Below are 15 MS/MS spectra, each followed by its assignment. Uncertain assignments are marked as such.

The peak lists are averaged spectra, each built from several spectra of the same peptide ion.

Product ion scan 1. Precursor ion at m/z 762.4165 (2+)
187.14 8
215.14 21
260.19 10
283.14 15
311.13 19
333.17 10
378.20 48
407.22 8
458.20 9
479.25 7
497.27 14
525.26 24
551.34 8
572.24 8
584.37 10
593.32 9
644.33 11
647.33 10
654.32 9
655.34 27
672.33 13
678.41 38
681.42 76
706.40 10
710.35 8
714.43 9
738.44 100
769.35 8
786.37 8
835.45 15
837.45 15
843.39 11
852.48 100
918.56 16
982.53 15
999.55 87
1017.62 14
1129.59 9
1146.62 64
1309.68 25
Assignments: 260.19: y2, 584.37: y5, 681.42: y6, 738.44: y7, 852.48: y8, 999.55: y9, 1146.62: y10, 1309.68: y11, 655.34: y11++, 215.14: b2, 378.20: b3, 525.26: b4, 672.33: b5, 786.37: b6, 843.39: b7, 835.45: y8-NH3, 982.53: y9-NH3, 1129.59: y10-NH3, 654.32: b5-H2O, 769.35: b6-NH3, 187.14: a2, 497.27: a4, 644.33: a5, 283.14: YF-CO internal, 311.13: YF internal, 458.20: YFF internal, 572.24: YFFN internal
Candidates:
- TLYFFNGPPNLLK (prob. 99%)
Intensity explained: 83%
Backbone bonds with an ion: 8 of 12

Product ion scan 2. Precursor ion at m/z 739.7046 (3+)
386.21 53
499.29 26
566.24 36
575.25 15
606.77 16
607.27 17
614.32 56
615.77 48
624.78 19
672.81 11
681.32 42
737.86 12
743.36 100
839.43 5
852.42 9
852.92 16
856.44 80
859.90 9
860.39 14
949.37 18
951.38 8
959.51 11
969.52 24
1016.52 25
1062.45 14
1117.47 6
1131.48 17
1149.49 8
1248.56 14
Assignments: 386.21: y4, 499.29: y5, 614.32: y6, 743.36: y7, 856.44: y8, 969.52: y9, 949.37: b9, 1062.45: b10, 1149.49: b11, 575.25: b11++, 1248.56: b12, 624.78: b12++, 681.32: b13++, 737.86: b14++, 859.90: b16++, 1131.48: b11-H2O, 566.24: b11-H2O++, 615.77: b12-H2O++, 672.81: b13-NH3++, 860.39: b16++ isotope
Candidates:
- SASDDRDTTISVLLEDIPGGR (prob. 90%)
Intensity explained: 85%
Backbone bonds with an ion: 9 of 20

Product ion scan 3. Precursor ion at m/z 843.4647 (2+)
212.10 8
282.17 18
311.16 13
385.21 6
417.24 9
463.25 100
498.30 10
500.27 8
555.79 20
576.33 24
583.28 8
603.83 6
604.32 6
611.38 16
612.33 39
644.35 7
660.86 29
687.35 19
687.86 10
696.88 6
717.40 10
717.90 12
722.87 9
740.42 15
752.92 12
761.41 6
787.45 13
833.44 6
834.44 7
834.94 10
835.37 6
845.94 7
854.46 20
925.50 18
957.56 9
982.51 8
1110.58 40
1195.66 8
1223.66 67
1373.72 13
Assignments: 463.25: y4, 576.33: y5, 761.41: y7, 385.21: b3, 498.30: b4, 611.38: b5, 740.42: b6, 854.46: b7, 925.50: b8, 982.51: b9, 1110.58: b10, 555.79: b10++, 1223.66: b11, 612.33: b11++, 660.86: b12++, 717.40: b13++, 752.92: b14++, 1195.66: a11, 834.44: parent-H2O++, 834.94: parent-NH3++, 282.17: PLA internal, 717.90: b13++ isotope
Candidates:
- RVEILENAGQLPLAY (prob. 99%)
Intensity explained: 75%
Backbone bonds with an ion: 12 of 14

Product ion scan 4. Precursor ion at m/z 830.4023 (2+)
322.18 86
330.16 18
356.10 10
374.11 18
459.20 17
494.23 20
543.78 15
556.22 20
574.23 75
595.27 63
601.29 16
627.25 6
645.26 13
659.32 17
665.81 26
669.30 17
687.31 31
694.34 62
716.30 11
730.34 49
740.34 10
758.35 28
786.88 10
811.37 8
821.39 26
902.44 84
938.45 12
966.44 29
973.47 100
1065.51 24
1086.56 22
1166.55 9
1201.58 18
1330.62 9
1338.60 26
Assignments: 322.18: y2, 494.23: y4, 595.27: y5, 694.34: y6, 902.44: y8, 973.47: y9, 1086.56: y10, 543.78: y10++, 1201.58: y11, 601.29: y11++, 1330.62: y12, 665.81: y12++, 730.34: y13++, 786.88: y14++, 330.16: b3, 459.20: b4, 574.23: b5, 687.31: b6, 758.35: b7, 966.44: b9, 1065.51: b10, 1166.55: b11, 1338.60: b13, 556.22: b5-H2O, 669.30: b6-H2O, 740.34: b7-H2O, 811.37: b8-H2O, 659.32: a6, 938.45: a9, 821.39: parent-H2O++, 356.10: EED-H2O internal, 374.11: EED internal
Candidates:
- SLEEDIAAHVTGDFR (prob. 99%)
Intensity explained: 97%
Backbone bonds with an ion: 11 of 14

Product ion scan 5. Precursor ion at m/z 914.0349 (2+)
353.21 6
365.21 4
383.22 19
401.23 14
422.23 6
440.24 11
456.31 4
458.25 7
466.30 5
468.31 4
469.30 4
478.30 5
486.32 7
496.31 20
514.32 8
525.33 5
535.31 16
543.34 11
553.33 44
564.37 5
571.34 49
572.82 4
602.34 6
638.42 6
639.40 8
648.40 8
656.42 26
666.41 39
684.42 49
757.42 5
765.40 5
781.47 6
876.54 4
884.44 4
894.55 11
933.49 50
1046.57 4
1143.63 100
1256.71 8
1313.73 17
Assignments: 602.34: y5, 765.40: y6, 933.49: y8, 1046.57: y9, 1143.63: y10, 1256.71: y11, 1313.73: y12, 757.42: y14++, 401.23: b4, 514.32: b5, 571.34: b6, 684.42: b7, 781.47: b8, 894.55: b9, 383.22: b4-H2O, 496.31: b5-H2O, 553.33: b6-H2O, 666.41: b7-H2O, 876.54: b9-H2O, 486.32: a5, 543.34: a6, 656.42: a7
Candidates:
- SLLSLGLPIPAYDQVLK (prob. 99%)
Intensity explained: 82%
Backbone bonds with an ion: 9 of 16

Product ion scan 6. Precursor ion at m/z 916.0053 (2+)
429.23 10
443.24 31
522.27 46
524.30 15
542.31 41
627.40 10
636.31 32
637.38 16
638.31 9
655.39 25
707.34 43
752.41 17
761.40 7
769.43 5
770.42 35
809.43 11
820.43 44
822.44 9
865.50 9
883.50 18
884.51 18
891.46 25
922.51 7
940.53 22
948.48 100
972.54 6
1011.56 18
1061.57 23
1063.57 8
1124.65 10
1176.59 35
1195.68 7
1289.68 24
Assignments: 522.27: y4, 636.31: y5, 707.34: y6, 820.43: y7, 891.46: y8, 948.48: y9, 1061.57: y10, 1176.59: y11, 1289.68: y12, 443.24: b4, 542.31: b5, 655.39: b6, 770.42: b7, 883.50: b8, 940.53: b9, 1011.56: b10, 1195.68: b12, 524.30: b5-H2O, 637.38: b6-H2O, 922.51: b9-H2O, 627.40: a6, 884.51: b8 isotope
Candidates:
- TLLDVLDLGAIANPMFK (prob. 99%)
Intensity explained: 86%
Backbone bonds with an ion: 10 of 16

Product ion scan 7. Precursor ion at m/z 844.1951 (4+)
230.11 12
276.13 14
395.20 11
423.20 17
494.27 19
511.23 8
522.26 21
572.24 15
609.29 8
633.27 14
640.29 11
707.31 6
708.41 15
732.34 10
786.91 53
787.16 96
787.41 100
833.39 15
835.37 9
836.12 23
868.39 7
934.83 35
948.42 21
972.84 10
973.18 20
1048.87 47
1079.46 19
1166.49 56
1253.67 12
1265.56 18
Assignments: 1253.67: y23++, 836.12: y23+++, 934.83: y26+++, 972.84: y27+++, 1048.87: y29+++, 786.91: y29++++, 230.11: b2, 572.24: b5, 868.39: b8, 948.42: b9-NH3, 511.23: PMNPA internal, 787.16: y29++++ isotope, 787.41: y29++++ 2nd isotope, 973.18: y27+++ isotope
Candidates:
- TQPMNPAQPGFSVLNHQIQVTQLHPPGAIPR (prob. 60%)
- none of these (prob. 40%)

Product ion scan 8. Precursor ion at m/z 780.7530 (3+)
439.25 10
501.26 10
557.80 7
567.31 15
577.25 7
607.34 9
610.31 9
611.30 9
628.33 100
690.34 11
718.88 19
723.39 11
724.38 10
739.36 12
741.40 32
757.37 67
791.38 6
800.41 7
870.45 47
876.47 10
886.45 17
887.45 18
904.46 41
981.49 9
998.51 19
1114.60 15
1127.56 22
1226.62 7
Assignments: 757.37: y7, 870.45: y8, 998.51: y9, 1127.56: y10, 1226.62: y11, 718.88: y13++, 800.41: y14++, 741.40: b7, 904.46: b8, 1114.60: b10, 739.36: y7-H2O, 981.49: y9-NH3, 610.31: b6-H2O, 611.30: b6-NH3, 723.39: b7-H2O, 724.38: b7-NH3, 886.45: b8-H2O, 876.47: a8, 439.25: PLVE internal, 567.31: PLVEQ internal, 887.45: b8-H2O isotope
Candidates:
- TILGENLYPLVEQLEPNQAAK (prob. 90%)
Intensity explained: 73%
Backbone bonds with an ion: 7 of 20

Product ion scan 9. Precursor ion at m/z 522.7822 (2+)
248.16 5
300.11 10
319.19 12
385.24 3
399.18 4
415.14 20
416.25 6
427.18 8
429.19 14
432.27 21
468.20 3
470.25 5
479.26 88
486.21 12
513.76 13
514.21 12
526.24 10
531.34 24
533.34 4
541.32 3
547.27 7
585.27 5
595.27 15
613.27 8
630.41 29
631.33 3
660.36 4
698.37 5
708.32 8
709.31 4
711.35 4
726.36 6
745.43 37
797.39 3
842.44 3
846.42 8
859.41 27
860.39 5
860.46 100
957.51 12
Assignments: 248.16: y2, 319.19: y3, 432.27: y4, 531.34: y5, 630.41: y6, 745.43: y7, 860.46: y8, 957.51: y9, 479.26: y9++, 300.11: b3, 415.14: b4, 514.21: b5, 613.27: b6, 726.36: b7, 797.39: b8, 842.44: y8-H2O, 470.25: y9-H2O++, 595.27: b6-H2O, 486.21: a5, 585.27: a6, 698.37: a7, 513.76: parent-H2O++, 385.24: VIAT internal, 427.18: PDDV internal, 429.19: DDVV internal, 526.24: PDDVV internal
Candidates:
- SPDDVVIATK (prob. 99%)
Intensity explained: 84%
Backbone bonds with an ion: 8 of 9

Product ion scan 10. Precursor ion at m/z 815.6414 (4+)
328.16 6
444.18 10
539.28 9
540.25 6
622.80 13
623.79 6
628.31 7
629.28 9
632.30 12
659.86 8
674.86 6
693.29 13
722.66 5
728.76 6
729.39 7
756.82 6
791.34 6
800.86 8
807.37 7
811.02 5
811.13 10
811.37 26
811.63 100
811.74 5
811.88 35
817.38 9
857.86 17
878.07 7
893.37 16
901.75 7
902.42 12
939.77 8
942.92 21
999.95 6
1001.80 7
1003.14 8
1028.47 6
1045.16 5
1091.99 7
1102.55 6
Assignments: 791.34: y6, 756.82: y12++, 857.86: y14++, 893.37: y15++, 942.92: y16++, 1091.99: y20++, 878.07: y24+++, 901.75: y25+++, 444.18: b3, 628.31: b5, 539.28: b9++, 540.25: b4-NH3, 622.80: b12-H2O++, 729.39: b14-NH3++, 811.13: parent-H2O++++, 811.37: parent-NH3++++, 328.16: QAGA internal
Candidates:
- QEWIAHLQAGAGIVADSKPDDEHQEC(+57.02)LNK (prob. 90%)
Intensity explained: 38%
Backbone bonds with an ion: 9 of 28

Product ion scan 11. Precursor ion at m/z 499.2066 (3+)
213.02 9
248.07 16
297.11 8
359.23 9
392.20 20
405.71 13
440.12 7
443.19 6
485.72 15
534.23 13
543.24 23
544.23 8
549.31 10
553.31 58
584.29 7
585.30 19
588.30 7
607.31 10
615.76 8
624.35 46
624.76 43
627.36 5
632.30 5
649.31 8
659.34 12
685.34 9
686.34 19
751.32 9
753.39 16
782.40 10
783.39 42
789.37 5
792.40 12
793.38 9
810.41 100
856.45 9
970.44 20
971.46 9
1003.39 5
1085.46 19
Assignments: 359.23: y3, 553.31: y5, 624.35: y6, 753.39: y7, 810.41: y8, 405.71: y8++, 970.44: y9, 485.72: y9++, 1085.46: y10, 543.24: y10++, 624.76: y11++, 248.07: b2, 607.31: y6-NH3, 792.40: y8-H2O, 793.38: y8-NH3, 534.23: y10-H2O++, 615.76: y11-H2O++, 971.46: y9 isotope
Candidates:
- SC(+57.02)YN(+0.98)C(+57.02)GEAGHIAR (prob. 99%)
Intensity explained: 65%
Backbone bonds with an ion: 8 of 12

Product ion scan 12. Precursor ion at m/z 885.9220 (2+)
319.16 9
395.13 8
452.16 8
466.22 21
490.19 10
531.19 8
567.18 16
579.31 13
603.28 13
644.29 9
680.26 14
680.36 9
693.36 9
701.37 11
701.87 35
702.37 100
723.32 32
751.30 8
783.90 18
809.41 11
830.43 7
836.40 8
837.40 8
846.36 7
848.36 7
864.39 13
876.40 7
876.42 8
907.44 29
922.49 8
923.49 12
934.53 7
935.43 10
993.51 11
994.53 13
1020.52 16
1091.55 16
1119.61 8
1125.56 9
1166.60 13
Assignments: 723.32: y6, 836.40: y7, 907.44: y8, 1020.52: y9, 1091.55: y10, 395.13: b3, 452.16: b4, 567.18: b5, 680.26: b6, 751.30: b7, 864.39: b8, 935.43: b9, 846.36: b8-H2O, 837.40: y7 isotope
Candidates:
- SC(+57.02)FGDIALAIGENFEK (prob. 99%)
Intensity explained: 33%
Backbone bonds with an ion: 8 of 15

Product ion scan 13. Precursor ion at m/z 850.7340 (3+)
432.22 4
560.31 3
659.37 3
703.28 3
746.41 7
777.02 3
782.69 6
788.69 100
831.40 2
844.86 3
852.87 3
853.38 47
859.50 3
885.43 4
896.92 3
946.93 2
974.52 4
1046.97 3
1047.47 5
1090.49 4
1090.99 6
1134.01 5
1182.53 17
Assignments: 432.22: y4, 560.31: y5, 659.37: y6, 746.41: y7, 859.50: y8, 974.52: y9, 831.40: y16++, 1046.97: y20++, 1090.49: y21++, 1134.01: y22++, 1182.53: y23++, 788.69: y23+++, 1047.47: y20++ isotope, 1090.99: y21++ isotope
Candidates:
- SVPSSSNTEDVDGTAEDISVKPGMK (prob. 90%)
Intensity explained: 69%
Backbone bonds with an ion: 11 of 24

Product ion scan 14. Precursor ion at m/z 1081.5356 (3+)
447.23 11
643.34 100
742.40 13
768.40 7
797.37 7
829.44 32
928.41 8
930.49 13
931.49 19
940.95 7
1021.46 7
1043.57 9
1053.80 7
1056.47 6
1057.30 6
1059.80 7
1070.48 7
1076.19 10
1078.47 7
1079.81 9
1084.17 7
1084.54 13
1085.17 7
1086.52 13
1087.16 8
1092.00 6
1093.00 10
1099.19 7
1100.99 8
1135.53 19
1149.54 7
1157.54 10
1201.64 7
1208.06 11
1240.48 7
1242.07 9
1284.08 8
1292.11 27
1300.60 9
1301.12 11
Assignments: 447.23: y4, 643.34: y6, 742.40: y7, 829.44: y8, 930.49: y9, 1043.57: y10, 1201.64: y12, 797.37: b15++, 1021.46: b19++, 1300.60: b25++, 1056.47: b20-NH3++, 1092.00: b21-NH3++, 1242.07: b24-H2O++, 1292.11: b25-NH3++, 1301.12: b25++ isotope
Candidates:
- STNVLVDQDHNPSVSDYGLSALTSVPVNASR (prob. 90%)
Intensity explained: 54%
Backbone bonds with an ion: 8 of 30

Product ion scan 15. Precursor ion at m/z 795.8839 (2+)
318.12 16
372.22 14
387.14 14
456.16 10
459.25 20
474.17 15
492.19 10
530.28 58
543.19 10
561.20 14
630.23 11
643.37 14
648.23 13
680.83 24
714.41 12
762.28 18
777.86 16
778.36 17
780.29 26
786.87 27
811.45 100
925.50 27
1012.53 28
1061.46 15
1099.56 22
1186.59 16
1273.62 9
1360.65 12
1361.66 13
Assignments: 372.22: y4, 459.25: y5, 530.28: y6, 643.37: y7, 714.41: y8, 811.45: y9, 925.50: y10, 1012.53: y11, 1099.56: y12, 1186.59: y13, 1273.62: y14, 1360.65: y15, 680.83: y15++, 318.12: b3, 492.19: b5, 780.29: b8, 1061.46: b11, 387.14: b4-H2O, 474.17: b5-H2O, 561.20: b6-H2O, 648.23: b7-H2O, 762.28: b8-H2O, 786.87: parent-H2O++, 1361.66: y15 isotope
Candidates:
- TESSSSSNPAIASGPAK (prob. 99%)
Intensity explained: 89%
Backbone bonds with an ion: 12 of 16

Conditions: The sample was obtained from Zea mays. Fragmentation: CID.